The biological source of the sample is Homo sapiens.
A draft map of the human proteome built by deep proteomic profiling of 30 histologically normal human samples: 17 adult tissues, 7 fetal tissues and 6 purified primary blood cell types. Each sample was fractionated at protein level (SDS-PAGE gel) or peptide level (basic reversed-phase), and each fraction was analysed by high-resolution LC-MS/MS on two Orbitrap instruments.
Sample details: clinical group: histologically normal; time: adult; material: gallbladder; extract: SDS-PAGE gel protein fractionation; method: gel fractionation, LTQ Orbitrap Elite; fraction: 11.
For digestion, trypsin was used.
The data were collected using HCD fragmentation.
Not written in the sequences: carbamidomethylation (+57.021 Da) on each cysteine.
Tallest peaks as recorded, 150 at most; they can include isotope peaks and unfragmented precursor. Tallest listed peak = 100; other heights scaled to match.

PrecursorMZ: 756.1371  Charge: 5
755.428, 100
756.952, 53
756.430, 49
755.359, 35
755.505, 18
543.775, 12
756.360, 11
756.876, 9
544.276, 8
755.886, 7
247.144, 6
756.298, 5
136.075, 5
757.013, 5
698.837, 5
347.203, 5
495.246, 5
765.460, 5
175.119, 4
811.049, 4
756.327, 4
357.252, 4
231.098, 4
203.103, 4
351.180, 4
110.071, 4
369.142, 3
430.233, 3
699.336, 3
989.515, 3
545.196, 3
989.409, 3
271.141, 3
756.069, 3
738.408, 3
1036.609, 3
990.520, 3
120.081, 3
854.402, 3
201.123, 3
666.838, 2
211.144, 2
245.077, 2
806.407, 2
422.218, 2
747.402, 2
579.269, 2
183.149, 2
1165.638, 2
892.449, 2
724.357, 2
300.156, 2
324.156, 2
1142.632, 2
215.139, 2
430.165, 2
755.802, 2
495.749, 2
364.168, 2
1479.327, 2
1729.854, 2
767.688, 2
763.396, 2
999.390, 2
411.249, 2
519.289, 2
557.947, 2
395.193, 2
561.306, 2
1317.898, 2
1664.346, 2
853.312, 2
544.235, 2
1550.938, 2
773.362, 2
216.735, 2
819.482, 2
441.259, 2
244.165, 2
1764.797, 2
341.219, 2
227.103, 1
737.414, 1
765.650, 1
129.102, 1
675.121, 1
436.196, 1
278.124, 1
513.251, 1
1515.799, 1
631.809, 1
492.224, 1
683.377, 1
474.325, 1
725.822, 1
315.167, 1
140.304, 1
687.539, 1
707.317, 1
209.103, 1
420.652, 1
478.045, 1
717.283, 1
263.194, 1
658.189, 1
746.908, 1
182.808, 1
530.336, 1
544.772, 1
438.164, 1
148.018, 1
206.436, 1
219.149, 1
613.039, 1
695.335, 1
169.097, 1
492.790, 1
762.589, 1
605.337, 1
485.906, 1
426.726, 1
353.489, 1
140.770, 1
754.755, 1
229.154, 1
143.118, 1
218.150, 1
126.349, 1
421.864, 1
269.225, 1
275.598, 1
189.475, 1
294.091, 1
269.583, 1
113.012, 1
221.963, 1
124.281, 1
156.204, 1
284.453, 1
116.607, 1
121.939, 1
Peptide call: VNHATPSAAYAHSADRDWYSDNEMPPEALSQGCK at M+1
Probability: 60%
Peak assignments: immonium H 110.071, y1-H2O 129.102, immonium Y 136.075, b4-NH3++ 203.103, b3 351.180, y3 364.168, b4 422.218, y4 492.224, y9++ 495.246, y9++ isotope 495.749, y10++ 543.775, y10++ isotope 544.276, y5 579.269, y7 763.396, b17 1764.797